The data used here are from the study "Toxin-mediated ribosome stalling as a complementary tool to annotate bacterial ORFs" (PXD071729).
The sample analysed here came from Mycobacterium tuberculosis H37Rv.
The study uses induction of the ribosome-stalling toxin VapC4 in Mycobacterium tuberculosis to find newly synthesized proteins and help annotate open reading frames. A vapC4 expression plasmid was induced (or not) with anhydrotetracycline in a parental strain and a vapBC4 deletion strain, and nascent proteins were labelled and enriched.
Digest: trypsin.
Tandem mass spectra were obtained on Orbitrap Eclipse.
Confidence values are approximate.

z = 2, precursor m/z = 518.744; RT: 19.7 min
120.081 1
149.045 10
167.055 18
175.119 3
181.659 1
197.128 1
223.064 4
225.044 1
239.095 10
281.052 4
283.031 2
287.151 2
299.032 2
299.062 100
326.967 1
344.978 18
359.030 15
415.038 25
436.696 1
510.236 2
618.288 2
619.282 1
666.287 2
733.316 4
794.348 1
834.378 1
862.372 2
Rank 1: FRDAENER (confidence 0.90)
Modifications: none
Molecular formula: C42H65N15O16
Explained intensity: 9%
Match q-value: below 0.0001
Protein's organism: Mycobacterium tuberculosis
Measured neutral mass: 1035.473 Da
Order not fixed by the main ion series: F1-D3, A4-E5
Identified fragments:
733.316,b6
175.119,y1
510.236,parent-NH3++
287.151,b2-NH3
862.372,b7
618.288,y5
120.081,imm F
619.282,b5
834.378,a7
436.696,y7-NH3++